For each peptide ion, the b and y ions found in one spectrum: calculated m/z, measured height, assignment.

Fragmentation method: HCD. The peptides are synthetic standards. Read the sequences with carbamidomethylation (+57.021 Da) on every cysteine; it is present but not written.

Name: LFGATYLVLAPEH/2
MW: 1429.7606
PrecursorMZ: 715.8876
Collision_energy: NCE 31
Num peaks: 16
156.077 35 y1
261.160 2 b2
285.119 5 y2
318.181 2 b3
333.184 1 y6^2
382.172 100 y3
389.218 3 b4
453.209 48 y4
490.266 4 b5
566.293 27 y5
653.329 4 b6
665.362 27 y6
766.413 4 b7
778.446 20 y7
865.482 3 b8
941.509 16 y8

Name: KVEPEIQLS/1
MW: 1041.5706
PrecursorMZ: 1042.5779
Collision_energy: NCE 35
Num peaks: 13
106.050 11 y1
219.134 3 y2
228.171 9 b2
347.193 25 y3
357.213 100 b3
454.266 7 b4
460.277 14 y4
583.309 57 b5
686.372 88 y6
696.393 76 b6
815.415 7 y7
824.451 47 b7
937.535 38 b8

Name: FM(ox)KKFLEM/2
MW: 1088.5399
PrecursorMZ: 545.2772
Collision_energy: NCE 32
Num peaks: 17
150.058 100 y1
279.101 21 y2
295.111 39 b2
392.185 4 y3
398.225 7 y6^2
406.230 17 b6^2
423.206 6 b3
470.752 44 b7^2
471.743 45 y7^2
539.253 7 y4
551.301 15 b4
667.348 37 y5
698.369 23 b5
795.443 100 y6
811.453 34 b6
940.496 15 b7
942.479 11 y7